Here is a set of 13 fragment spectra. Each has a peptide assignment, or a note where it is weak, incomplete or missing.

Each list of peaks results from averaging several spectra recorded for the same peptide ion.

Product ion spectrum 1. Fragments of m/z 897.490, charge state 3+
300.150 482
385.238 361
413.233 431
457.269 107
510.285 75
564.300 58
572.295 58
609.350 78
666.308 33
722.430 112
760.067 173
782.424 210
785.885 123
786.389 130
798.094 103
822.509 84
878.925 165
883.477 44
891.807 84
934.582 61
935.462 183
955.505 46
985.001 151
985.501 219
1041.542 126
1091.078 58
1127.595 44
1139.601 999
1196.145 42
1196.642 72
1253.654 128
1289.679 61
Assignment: LADLPVLVLWGDRDPFTPIDGPVGK
P(correct): 99%
Mods: none
Matched intensity: 90%
Bonds covered: 14 of 24
What each peak is:
mz,ion
1139.601,y21^2
300.150,b3
413.233,b4
385.238,a4
985.501,y18^2+i
782.424,y8
935.462,y17^2
878.925,y16^2
985.001,y18^2
786.389,y15^2+i
1253.654,y23^2
1041.542,y19^2
785.885,y15^2
722.430,b7
457.269,y5
891.807,prec-NH3^3
609.350,b6
510.285,b5
1196.642,y22^2+i
934.582,b9
1091.078,y20^2
564.300,y11^2
572.295,y6
1127.595,y11
883.477,y9
1196.145,y22^2

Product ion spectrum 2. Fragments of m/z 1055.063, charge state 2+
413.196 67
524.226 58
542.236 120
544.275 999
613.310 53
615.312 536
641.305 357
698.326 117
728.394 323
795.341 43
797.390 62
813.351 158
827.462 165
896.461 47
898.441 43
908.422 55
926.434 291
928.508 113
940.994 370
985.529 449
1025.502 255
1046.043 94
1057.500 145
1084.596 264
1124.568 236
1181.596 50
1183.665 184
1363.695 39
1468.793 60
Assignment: LDPSEVGDIVVGTVLAPGSQR
P(correct): 99%
Mods: none
Matched intensity: 96%
Bonds covered: 14 of 20
What each peak is:
mz,ion
544.275,y5
615.312,y6
985.529,y10
940.994,y19^2
641.305,b6
728.394,y7
926.434,b9
1084.596,y11
1025.502,b10
1124.568,b11
1183.665,y12
827.462,y8
813.351,b8
542.236,b5
698.326,b7
928.508,y9
1046.043,prec-H2O^2
413.196,b4
1468.793,y15
524.226,b5-H2O
908.422,b9-H2O
613.310,a6
1181.596,b12
795.341,b8-H2O
898.441,a9
1363.695,b14-H2O

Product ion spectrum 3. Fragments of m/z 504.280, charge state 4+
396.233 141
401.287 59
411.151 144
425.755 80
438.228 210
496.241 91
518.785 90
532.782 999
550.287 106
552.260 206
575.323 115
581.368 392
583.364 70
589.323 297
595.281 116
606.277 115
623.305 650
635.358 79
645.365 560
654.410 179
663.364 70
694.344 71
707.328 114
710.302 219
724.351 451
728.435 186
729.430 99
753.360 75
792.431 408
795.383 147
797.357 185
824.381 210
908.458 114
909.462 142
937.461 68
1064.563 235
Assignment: KIIDAIHSGELLTANYQK
P(correct): 90%
Mods: none
Matched intensity: 47%
Bonds covered: 7 of 17
Organism: Zea mays
What each peak is:
mz,ion
532.782,b10^2
623.305,y5
724.351,y6
589.323,b11^2
1064.563,b10
438.228,y3
654.410,b6
411.151,internal HSGE
396.233,b7^2
606.277,y5-NH3
707.328,y6-NH3

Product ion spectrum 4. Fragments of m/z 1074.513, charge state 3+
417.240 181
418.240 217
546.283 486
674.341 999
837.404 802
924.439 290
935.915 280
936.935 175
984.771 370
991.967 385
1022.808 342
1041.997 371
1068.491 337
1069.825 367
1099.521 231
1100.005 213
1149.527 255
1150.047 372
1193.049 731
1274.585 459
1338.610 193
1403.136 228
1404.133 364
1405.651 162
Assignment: GVIFEQYSTDVLDGQASC[+57.0215]QGHLPC[+57.0215]VVVDK
P(correct): 60%
Lower-ranked matches: other, probability 40%
What each peak is:
mz,ion
674.341,b6
837.404,b7
1193.049,y22^2
546.283,b5
1274.585,y23^2
991.967,y18^2
1150.047,y21^2+i
984.771,y26^3
1068.491,prec-H2O^3
924.439,b8
1149.527,y21^2
1403.136,y25^2
1338.610,y24^2
417.240,b4

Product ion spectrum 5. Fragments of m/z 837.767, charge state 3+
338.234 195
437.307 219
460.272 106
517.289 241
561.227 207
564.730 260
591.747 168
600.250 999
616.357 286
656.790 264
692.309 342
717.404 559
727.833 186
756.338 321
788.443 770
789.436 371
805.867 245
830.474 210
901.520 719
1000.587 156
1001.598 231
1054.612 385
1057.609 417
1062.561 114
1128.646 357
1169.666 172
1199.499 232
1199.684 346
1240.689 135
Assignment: LC[+57.0215]EGTGPNANNALAAGVLATVGELAK
P(correct): 90%
Mods: carbamidomethylation on C2
Matched intensity: 52%
Bonds covered: 12 of 25
What each peak is:
mz,ion
788.443,y8
901.520,y9
717.404,y7
1057.609,y11
789.436,y8+i
1128.646,y12
1199.684,y13
616.357,y6
517.289,y5
1199.499,b12
561.227,b5
1000.587,y10
460.272,y4

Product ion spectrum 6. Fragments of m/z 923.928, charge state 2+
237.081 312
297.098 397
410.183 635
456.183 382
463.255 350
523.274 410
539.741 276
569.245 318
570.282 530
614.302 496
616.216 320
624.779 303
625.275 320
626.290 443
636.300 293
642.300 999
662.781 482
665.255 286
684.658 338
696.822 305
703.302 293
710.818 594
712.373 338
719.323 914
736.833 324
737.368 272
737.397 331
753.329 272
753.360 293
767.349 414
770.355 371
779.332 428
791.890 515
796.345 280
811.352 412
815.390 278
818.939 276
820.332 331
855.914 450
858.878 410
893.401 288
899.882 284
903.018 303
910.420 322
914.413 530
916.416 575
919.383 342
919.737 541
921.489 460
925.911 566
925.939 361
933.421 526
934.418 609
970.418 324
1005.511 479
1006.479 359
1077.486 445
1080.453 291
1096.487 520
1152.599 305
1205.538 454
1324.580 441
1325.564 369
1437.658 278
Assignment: INEEGVQYYNNLIDY
P(correct): 99%
Mods: none
Matched intensity: 33%
Bonds covered: 7 of 14
What each peak is:
mz,ion
642.300,b6
410.183,y3
934.418,b8+i
916.416,b8-NH3
914.413,y7
933.421,b8
1096.487,b9
614.302,a6
1205.538,y9
1077.486,y8
1324.580,b11
523.274,y4
297.098,y2
770.355,b7
1325.564,b11+i
625.275,b6-NH3
1437.658,b12
753.329,b7-NH3

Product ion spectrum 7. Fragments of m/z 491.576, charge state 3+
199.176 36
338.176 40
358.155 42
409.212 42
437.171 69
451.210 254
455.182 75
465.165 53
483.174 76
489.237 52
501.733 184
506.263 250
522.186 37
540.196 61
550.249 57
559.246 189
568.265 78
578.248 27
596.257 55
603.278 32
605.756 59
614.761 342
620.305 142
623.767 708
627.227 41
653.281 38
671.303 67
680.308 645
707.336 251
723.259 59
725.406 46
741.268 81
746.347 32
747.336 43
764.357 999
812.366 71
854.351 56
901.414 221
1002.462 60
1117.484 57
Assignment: IIEDTHGSNPAYR
P(correct): 99%
Mods: none
Matched intensity: 85%
Bonds covered: 11 of 12
What each peak is:
mz,ion
764.357,y7
623.767,y11^2
680.308,y12^2
614.761,y11-H2O^2
451.210,y8^2
707.336,y6
506.263,y4
901.414,y8
559.246,y10^2
501.733,y9^2
620.305,y5
568.265,b11^2
483.174,internal EDTH
671.303,y12-H2O^2
1002.462,y9
1117.484,y10
489.237,y4-NH3
747.336,y7-NH3
409.212,y3
358.155,internal IED
338.176,y2
199.176,a2
746.347,y7-H2O
603.278,y5-NH3

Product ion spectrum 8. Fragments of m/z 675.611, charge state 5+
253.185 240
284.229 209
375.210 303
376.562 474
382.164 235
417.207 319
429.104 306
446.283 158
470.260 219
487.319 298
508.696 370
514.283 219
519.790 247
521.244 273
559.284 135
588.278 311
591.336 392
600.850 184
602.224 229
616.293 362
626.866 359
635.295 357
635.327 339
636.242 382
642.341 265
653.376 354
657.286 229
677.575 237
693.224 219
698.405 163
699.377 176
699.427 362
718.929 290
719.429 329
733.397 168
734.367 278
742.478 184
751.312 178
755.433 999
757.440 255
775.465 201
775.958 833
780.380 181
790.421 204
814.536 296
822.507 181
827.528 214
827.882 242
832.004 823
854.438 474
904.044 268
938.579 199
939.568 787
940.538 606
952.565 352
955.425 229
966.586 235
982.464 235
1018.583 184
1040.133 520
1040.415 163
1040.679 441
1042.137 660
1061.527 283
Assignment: KLSGGAIAGIAIGSVFGVLLLLALLFFLC[+57.0215]RKR
P(correct): 90%
Mods: carbamidomethylation on C29
Matched intensity: 25%
Bonds covered: 10 of 31
What each peak is:
mz,ion
755.433,b9
832.004,y13^2
939.568,b11
1040.133,y17^2
626.866,y9^2
719.429,y11^2+i
718.929,y11^2
904.044,b20-H2O^2
966.586,y16^2
514.283,b6
775.465,y12^2
698.405,b8

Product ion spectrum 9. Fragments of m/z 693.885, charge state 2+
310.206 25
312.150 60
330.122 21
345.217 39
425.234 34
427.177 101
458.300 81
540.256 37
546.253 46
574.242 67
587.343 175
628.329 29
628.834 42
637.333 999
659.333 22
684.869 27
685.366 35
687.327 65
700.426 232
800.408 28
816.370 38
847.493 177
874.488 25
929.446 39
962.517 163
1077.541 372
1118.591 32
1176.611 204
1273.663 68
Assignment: IPVDDFLELVAR
P(correct): 99%
Mods: none
Matched intensity: 96%
Bonds covered: 9 of 11
What each peak is:
mz,ion
637.333,y11^2
1077.541,y9
700.426,y6
1176.611,y10
847.493,y7
587.343,y5
962.517,y8
427.177,internal PVDD
458.300,y4
1273.663,y11
574.242,internal PVDDF
687.327,b6
312.150,internal PVD
628.834,y11-H2O^2+i
929.446,b8
345.217,y3
540.256,b5
685.366,prec-NH3^2
425.234,b4
628.329,y11-H2O^2
800.408,b7
684.869,prec-H2O^2
310.206,b3
659.333,a6
330.122,internal VDD

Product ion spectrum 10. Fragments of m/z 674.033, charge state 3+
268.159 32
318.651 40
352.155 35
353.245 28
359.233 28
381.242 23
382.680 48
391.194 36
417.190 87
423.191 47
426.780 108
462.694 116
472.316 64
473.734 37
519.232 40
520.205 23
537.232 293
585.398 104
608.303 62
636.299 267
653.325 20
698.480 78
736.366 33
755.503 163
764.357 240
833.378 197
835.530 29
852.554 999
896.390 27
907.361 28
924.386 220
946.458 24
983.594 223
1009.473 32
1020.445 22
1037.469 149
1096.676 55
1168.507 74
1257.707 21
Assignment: HDVANVQC[+57.0215]LMPGLILAIR
P(correct): 99%
Mods: carbamidomethylation on C8
Matched intensity: 89%
Bonds covered: 13 of 17
What each peak is:
mz,ion
852.554,y8
537.232,b5
636.299,b6
764.357,b7
983.594,y9
924.386,b8
755.503,y7
1037.469,b9
462.694,b8^2
426.780,y8^2
585.398,y5
698.480,y6
1168.507,b10
472.316,y4
608.303,a6
1096.676,y10
382.680,b7^2
423.191,b4
318.651,b6^2
519.232,b9^2
352.155,b3
736.366,a7
268.159,internal PGL
1009.473,a9
835.530,y8-NH3
907.361,b8-NH3
359.233,y3
896.390,a8
381.242,internal PGLI
520.205,b5-NH3
1020.445,b9-NH3

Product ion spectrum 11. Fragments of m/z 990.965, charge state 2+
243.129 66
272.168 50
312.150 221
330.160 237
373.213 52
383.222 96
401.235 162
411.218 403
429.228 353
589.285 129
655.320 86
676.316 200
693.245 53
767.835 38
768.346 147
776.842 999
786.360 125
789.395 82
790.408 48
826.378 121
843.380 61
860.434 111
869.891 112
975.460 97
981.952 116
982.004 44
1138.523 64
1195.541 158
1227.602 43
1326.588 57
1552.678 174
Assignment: LESVPEMGYDALSSETPR
P(correct): 99%
Mods: none
Matched intensity: 96%
Bonds covered: 13 of 17
What each peak is:
mz,ion
776.842,y14^2
411.218,b4-H2O
429.228,b4
330.160,b3
312.150,b3-H2O
676.316,y6
1552.678,y14
401.235,a4
1195.541,y11
768.346,b7-H2O
589.285,y5
786.360,b7
826.378,y15^2
981.952,prec-H2O^2
869.891,y16^2
860.434,y8
975.460,y9
655.320,b6
789.395,y7
243.129,b2
1138.523,y10
843.380,b8
1326.588,y12
693.245,internal PEMGYD
373.213,y3
272.168,y2
790.408,y7+i
767.835,y14-H2O^2

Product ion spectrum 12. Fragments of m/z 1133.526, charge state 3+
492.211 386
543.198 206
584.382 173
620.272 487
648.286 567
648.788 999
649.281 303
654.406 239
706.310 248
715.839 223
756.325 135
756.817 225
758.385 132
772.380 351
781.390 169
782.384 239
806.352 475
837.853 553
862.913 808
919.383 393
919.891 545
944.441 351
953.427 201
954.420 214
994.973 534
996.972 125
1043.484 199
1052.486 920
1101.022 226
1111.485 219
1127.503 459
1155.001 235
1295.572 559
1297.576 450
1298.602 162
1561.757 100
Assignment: GVSLLIAGHDEN[+0.9840]GPSLYYTDPSGTFWQC[+57.0215]NAK
P(correct): 90%
Mods: deamidation on N12 and carbamidomethylation on C28
Matched intensity: 76%
Bonds covered: 12 of 30
What each peak is:
mz,ion
1052.486,b20^2
862.913,b17^2
648.286,y11^2
1295.572,y11
837.853,y14^2
919.891,y15^2+i
994.973,b19^2
620.272,y5
806.352,y6
1127.503,prec-H2O^3
919.383,y15^2
492.211,y4
944.441,b18^2
772.380,b16-H2O^2
654.406,b7
1101.022,b21^2
756.817,y13^2+i
715.839,b15-H2O^2
1111.485,y9
954.420,y7+i
543.198,internal YYTD
953.427,y7
1043.484,b20-H2O^2
781.390,b16^2
756.325,y13^2
1561.757,b16

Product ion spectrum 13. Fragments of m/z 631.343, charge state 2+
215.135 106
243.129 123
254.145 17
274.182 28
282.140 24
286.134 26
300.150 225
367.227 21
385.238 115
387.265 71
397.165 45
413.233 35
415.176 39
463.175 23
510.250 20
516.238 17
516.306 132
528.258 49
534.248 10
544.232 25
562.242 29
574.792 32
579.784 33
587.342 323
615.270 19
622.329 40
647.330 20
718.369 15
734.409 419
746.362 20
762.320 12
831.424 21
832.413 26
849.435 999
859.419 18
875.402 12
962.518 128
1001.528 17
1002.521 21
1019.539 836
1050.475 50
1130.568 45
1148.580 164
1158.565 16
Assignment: LEGIDFAELVR
P(correct): 99%
Mods: none
Matched intensity: 93%
Bonds covered: 9 of 10
What each peak is:
mz,ion
849.435,y7
1019.539,y9
734.409,y6
587.342,y5
300.150,b3
1148.580,y10
516.306,y4
962.518,y8
243.129,b2
385.238,a4
215.135,a2
387.265,y3
528.258,b5
1130.568,y10-H2O
622.329,prec-H2O^2
415.176,internal EGID
413.233,b4
574.792,y10^2
274.182,y2
286.134,internal GID
832.413,y7-NH3
282.140,b3-H2O
463.175,internal DFAE
1002.521,y9-NH3
831.424,y7-H2O
510.250,b5-H2O
746.362,b7
1001.528,y9-H2O
718.369,a7
875.402,b8

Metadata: Sample organism: Zea mays. Dissociation method: CID.